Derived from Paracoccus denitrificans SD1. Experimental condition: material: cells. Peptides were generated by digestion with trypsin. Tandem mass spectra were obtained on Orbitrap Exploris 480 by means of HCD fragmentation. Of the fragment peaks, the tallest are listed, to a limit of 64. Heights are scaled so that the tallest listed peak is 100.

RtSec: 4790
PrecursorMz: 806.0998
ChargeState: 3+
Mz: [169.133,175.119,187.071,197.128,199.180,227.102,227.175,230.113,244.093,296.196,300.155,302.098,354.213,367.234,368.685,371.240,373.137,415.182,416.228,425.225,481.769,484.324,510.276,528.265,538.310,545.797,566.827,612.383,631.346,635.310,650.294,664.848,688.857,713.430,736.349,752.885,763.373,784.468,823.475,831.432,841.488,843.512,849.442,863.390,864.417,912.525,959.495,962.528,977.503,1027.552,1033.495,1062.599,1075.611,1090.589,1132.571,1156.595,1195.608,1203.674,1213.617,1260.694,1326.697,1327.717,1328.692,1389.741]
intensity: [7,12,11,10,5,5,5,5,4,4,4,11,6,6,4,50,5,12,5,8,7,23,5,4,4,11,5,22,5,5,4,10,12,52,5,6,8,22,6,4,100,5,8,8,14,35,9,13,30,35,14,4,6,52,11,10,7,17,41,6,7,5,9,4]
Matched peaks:
| m/z | ion |
|---|---|
| 175.12 | y1 +R |
| 371.24 | y3 +PV |
| 484.32 | y4 +L |
| 612.38 | y5 +Q |
| 713.43 | y6 +T |
| 784.47 | y7 +A |
| 841.49 | y8 +G |
| 912.53 | y9 +A |
| 1027.55 | y10 +D |
| 1156.60 | y11 +E |
| 1213.62 | y12 +G |
| 1326.70 | y13 +L |
| 650.29 | b7 |
| 763.37 | b8 +L |
| 864.42 | b9 +T |
| 977.50 | b10 +L |
| 1090.59 | b11 +L |
| 545.80 | b11²⁺ |
| 1203.67 | b12 +L |
| 1260.69 | b13 +G |
| 1389.74 | b14 +E |
| 752.89 | b15²⁺ +D |
| 354.21 | y3-NH3 |
| 823.48 | y8-H2O |
| 1195.61 | y12-H2O |
| 959.50 | b10-H2O |
| 1062.60 | a11 |
| 169.13 | int(PV-CO) |
| 187.07 | int(GE) |
| 197.13 | int(PV) |
| 199.18 | int(LL-CO) |
| 227.10 | int(PE) |
| 227.18 | int(LL) |
| 230.11 | int(TQ) |
| 244.09 | int(DAG) |
| 300.16 | int(LGE) |
| 302.10 | int(GED) |
| 373.14 | int(GEDA) |
| 415.18 | int(LGED) |
| 635.31 | int(PESAHL) |
Assignment: GAPESAHLTLLLGEDAGATQLPVR (very high, 99%)
Modifications: none
Calculated mass: 2415.2758 Da
Bonds covered: 16 of 23
Measured neutral mass: 2415.278 Da
Residues the ladder does not order: G1-H7, P22-V23